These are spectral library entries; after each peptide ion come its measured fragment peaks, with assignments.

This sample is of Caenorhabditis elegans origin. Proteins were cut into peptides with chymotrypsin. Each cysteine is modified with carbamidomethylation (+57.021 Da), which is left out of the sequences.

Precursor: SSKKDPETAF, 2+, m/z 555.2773
```text
- 115.087 | 7
- 120.081 | 44 [F immonium]
- 129.066 | 8
- 129.103 | 52
- 145.097 | 22 [int. TA-CO]
- 147.076 | 22 [a2]
- 166.086 | 100 [y1]
- 173.092 | 31 [int. TA]
- 175.072 | 19 [b2]
- 199.108 | 17 [int. PE-CO]
- 199.181 | 10
- 213.087 | 11 [int. DP]
- 216.135 | 8 [int. SK]
- 226.119 | 9
- 227.103 | 35 [int. PE]
- 231.098 | 24 [int. ET]
- 237.124 | 48 [y2]
- 241.082 | 7
- 244.130 | 10 [int. KD]
- 246.128 | 14
- 310.141 | 16 [int. PET-H2O]
- 327.167 | 7
- 328.151 | 26 [int. PET]
- 413.252 | 8 [b4-H2O]
- 431.262 | 9 [b4]
- 443.178 | 6 [int. DPET]
- 496.205 | 7
- 528.279 | 21 [b5-H2O]
- 553.262 | 6
- 564.269 | 12 [y5]
- 571.274 | 7
- 572.306 | 9
- 598.321 | 6
- 617.327 | 21
- 629.327 | 9
- 642.310 | 8
- 647.337 | 10
- 681.359 | 7
- 699.369 | 10
- 718.375 | 9
- 744.390 | 20 [a7]
- 752.395 | 8
- 754.376 | 10 [b7-H2O]
- 770.406 | 18
- 772.385 | 27 [b7]
- 793.471 | 6
- 797.370 | 12
- 807.391 | 11 [y7]
- 815.428 | 6
- 835.400 | 13
- 837.412 | 7
- 843.422 | 15
- 852.507 | 16
- 855.423 | 40 [b8-H2O]
- 873.434 | 35 [b8]
- 880.501 | 9
- 884.425 | 9
- 898.465 | 13
- 908.448 | 8
- 916.476 | 21 [a9]
- 926.461 | 24 [b9-H2O]
- 935.486 | 6 [y8]
- 944.471 | 35 [b9]
- 1091.571 | 60
```
Reliability: very strong

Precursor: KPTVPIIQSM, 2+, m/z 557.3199
```text
- 110.071 | 13
- 120.081 | 23
- 129.102 | 43
- 130.065 | 9
- 133.032 | 12
- 136.076 | 17
- 143.082 | 18
- 150.058 | 65 [y1]
- 165.054 | 13
- 171.113 | 10
- 173.129 | 9
- 181.097 | 10
- 182.081 | 27
- 183.149 | 16
- 185.129 | 22
- 185.165 | 16
- 186.087 | 15
- 188.071 | 15
- 197.128 | 14
- 199.180 | 28
- 201.123 | 20
- 205.097 | 10
- 211.144 | 27
- 213.087 | 9
- 213.160 | 13
- 214.119 | 21
- 226.155 | 17 [b2]
- 237.090 | 64 [y2]
- 242.150 | 33
- 244.092 | 10
- 262.165 | 9 [b5^2+]
- 280.165 | 14 [int. PTV-H2O]
- 284.197 | 28
- 297.120 | 20
- 298.176 | 10 [int. PTV]
- 302.150 | 58
- 310.213 | 8 [int. VPI]
- 313.187 | 26
- 315.129 | 20
- 324.228 | 15 [int. PII]
- 327.203 | 34 [b3]
- 327.239 | 9
- 330.111 | 10
- 347.139 | 23 [y3-H2O]
- 348.122 | 8 [y3-NH3]
- 355.235 | 20 [int. IIQ]
- 381.250 | 11
- 398.276 | 19 [a4]
- 426.201 | 9
- 426.241 | 9
- 426.272 | 38 [b4]
- 452.287 | 22 [int. PIIQ]
- 477.235 | 10
- 548.736 | 12
- 608.414 | 12 [a6]
- 636.409 | 100 [b6]
- 675.341 | 18
- 721.499 | 16 [a7]
- 749.493 | 66 [b7]
- 788.426 | 10
- 806.409 | 12
- 859.543 | 8 [b8-H2O]
- 877.552 | 20 [b8]
- 887.492 | 17
```
Reliability: very strong

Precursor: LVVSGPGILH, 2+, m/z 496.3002
```text
- 110.071 | 6 [H immonium]
- 120.081 | 71
- 122.081 | 7
- 129.102 | 84
- 131.082 | 6
- 156.077 | 29 [y1]
- 159.077 | 6
- 159.113 | 6
- 166.086 | 8
- 183.149 | 7
- 185.165 | 100 [a2]
- 186.124 | 8
- 201.124 | 9
- 213.160 | 53 [b2]
- 218.059 | 5
- 226.155 | 75
- 229.155 | 14
- 235.108 | 6
- 243.674 | 6
- 245.077 | 5
- 251.151 | 5 [y2-H2O]
- 269.161 | 40 [y2]
- 276.678 | 5
- 279.171 | 18
- 281.125 | 7
- 297.192 | 8
- 299.136 | 6 [int. SGPG]
- 373.224 | 16
- 379.707 | 7
- 381.249 | 7 [b4-H2O]
- 384.225 | 10
- 392.233 | 11
- 394.210 | 9
- 407.266 | 8
- 410.277 | 6
- 412.221 | 12
- 417.233 | 6
- 420.566 | 5
- 426.569 | 5
- 438.274 | 5 [b5-H2O]
- 439.243 | 13
- 453.241 | 7
- 468.293 | 5
- 483.293 | 9
- 493.278 | 7
- 504.320 | 19
- 507.294 | 8
- 511.287 | 7
- 514.335 | 6
- 525.305 | 11
- 535.325 | 7 [b6-H2O]
- 536.321 | 21 [y5]
- 593.343 | 20 [y6]
- 619.311 | 6
- 643.378 | 6
- 680.374 | 41 [y7]
- 684.392 | 5
- 746.354 | 5
- 747.407 | 5
- 758.409 | 7
- 779.443 | 34 [y8]
- 804.426 | 5
- 887.461 | 6
- 905.473 | 14
```
Reliability: very strong

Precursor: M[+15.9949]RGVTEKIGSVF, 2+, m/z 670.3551
```text
- 120.081 | 16 [F immonium]
- 129.102 | 71
- 136.076 | 18
- 159.113 | 21
- 166.086 | 21 [y1]
- 171.113 | 22
- 173.129 | 12
- 183.149 | 12
- 201.123 | 15
- 226.119 | 32 [int. GSV-H2O]
- 229.155 | 35
- 240.134 | 32 [int. GVT-H2O]
- 244.129 | 13 [int. GSV]
- 258.145 | 14 [int. GVT]
- 265.155 | 20 [y2]
- 329.219 | 10
- 339.203 | 12
- 343.172 | 12
- 357.213 | 9 [int. IGSV]
- 358.143 | 26
- 396.236 | 12 [b4-CH4SO]
- 409.713 | 14 [b7^2+]
- 420.260 | 14
- 434.257 | 19
- 436.738 | 13
- 457.250 | 34 [b8-H2O^2+]
- 459.246 | 9
- 460.234 | 20 [b4]
- 494.768 | 13 [b9^2+]
- 497.279 | 20
- 529.278 | 19 [b10-H2O^2+]
- 538.286 | 12 [b10^2+]
- 546.812 | 16
- 555.819 | 10
- 561.282 | 17 [b5]
- 564.817 | 42
- 571.285 | 47
- 598.331 | 13
- 626.327 | 59 [b6-CH4SO]
- 642.359 | 46
- 662.330 | 10 [a6]
- 690.326 | 97 [b6]
- 707.352 | 74
- 727.396 | 12
- 754.423 | 83 [b7-CH4SO]
- 818.419 | 48 [b7]
- 828.386 | 26
- 839.512 | 25
- 849.497 | 36
- 867.506 | 22 [b8-CH4SO]
- 903.511 | 32 [a8]
- 924.529 | 13 [b9-CH4SO]
- 931.504 | 30 [b8]
- 941.470 | 13
- 984.517 | 13
- 993.551 | 14
- 1011.560 | 11 [b10-CH4SO]
- 1029.557 | 12
- 1047.572 | 21
- 1064.622 | 25
- 1082.634 | 49
- 1146.631 | 58
- 1248.682 | 24
- 1275.708 | 100
```
Reliability: very strong

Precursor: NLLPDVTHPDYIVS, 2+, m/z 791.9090
```text
- 141.102 | 4
- 155.118 | 5
- 169.097 | 7
- 182.081 | 3
- 183.113 | 11
- 185.165 | 4
- 200.139 | 100 [a2]
- 205.118 | 7 [y2]
- 211.107 | 4 [b2-NH3]
- 213.087 | 10
- 228.134 | 57 [b2]
- 239.102 | 4
- 239.114 | 3
- 282.181 | 28
- 312.156 | 5 [int. PDV]
- 323.208 | 13 [b3-H2O]
- 341.218 | 47 [b3]
- 353.218 | 4
- 376.150 | 15 [int. PDY]
- 381.674 | 4
- 395.192 | 7
- 413.202 | 5 [int. PDVT]
- 449.208 | 5
- 461.239 | 7
- 463.205 | 9
- 489.234 | 15 [int. PDYI]
- 504.256 | 4
- 519.749 | 6
- 522.267 | 27
- 532.251 | 18
- 550.262 | 39 [int. PDVTH]
- 588.303 | 6 [int. PDYIV]
- 626.292 | 4
- 635.351 | 5
- 645.333 | 3
- 663.346 | 6
- 693.344 | 7 [y6]
- 713.326 | 4
- 727.339 | 4
- 762.341 | 16
- 812.393 | 3 [y7-H2O]
- 826.411 | 4
- 830.400 | 6 [y7]
- 884.444 | 5
- 897.407 | 12
- 907.392 | 4
- 925.403 | 32
- 931.451 | 4 [y8]
- 933.549 | 4
- 1010.493 | 22
- 1020.475 | 6
- 1038.486 | 41
- 1089.652 | 6
- 1109.561 | 5
- 1117.597 | 25
- 1132.682 | 3
- 1137.553 | 16
- 1151.567 | 6
- 1188.750 | 4
- 1230.679 | 5
- 1242.593 | 40 [y11]
- 1265.609 | 3 [b11]
- 1355.670 | 4 [y12]
- 1398.766 | 5
```
Reliability: very strong

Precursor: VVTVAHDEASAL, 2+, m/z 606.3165
```text
- 120.081 | 12
- 129.102 | 46
- 131.081 | 10 [int. AS-CO]
- 132.102 | 56 [y1]
- 136.076 | 11
- 157.134 | 8
- 159.076 | 13 [int. AS]
- 171.149 | 100 [a2]
- 173.129 | 13
- 179.049 | 7
- 182.081 | 8
- 199.144 | 47 [b2]
- 199.181 | 7
- 200.103 | 12
- 203.139 | 40 [y2]
- 205.097 | 8
- 209.104 | 12 [int. AH]
- 215.103 | 7
- 217.082 | 7
- 230.114 | 7 [int. ASA]
- 240.135 | 6
- 242.150 | 12
- 253.094 | 16 [int. HD]
- 282.182 | 12 [b3-H2O]
- 300.193 | 12 [b3]
- 324.131 | 16 [int. AHD]
- 371.230 | 6 [int. VTVA]
- 381.251 | 9 [b4-H2O]
- 382.136 | 9 [int. HDE]
- 409.220 | 11 [int. TVAH]
- 453.174 | 19 [int. AHDE]
- 470.301 | 7 [b5]
- 522.197 | 16
- 524.210 | 12
- 524.249 | 21
- 540.207 | 8
- 578.314 | 18
- 593.234 | 23
- 611.243 | 12
- 653.291 | 23
- 682.281 | 6
- 692.302 | 9
- 706.317 | 6
- 722.386 | 25 [b7]
- 724.328 | 31 [y7-H2O]
- 742.343 | 10 [y7]
- 752.361 | 7
- 793.352 | 45
- 811.361 | 20
- 823.398 | 7
- 851.430 | 31 [b8]
- 864.389 | 21
- 882.399 | 9
- 892.420 | 11
- 894.468 | 7 [a9]
- 904.454 | 7 [b9-H2O]
- 910.435 | 8
- 922.466 | 36 [b9]
- 963.459 | 9
- 973.476 | 9
- 991.488 | 67 [b10-H2O]
- 1009.500 | 20 [b10]
- 1013.496 | 17 [y10]
- 1062.528 | 15 [b11-H2O]
```
Reliability: very strong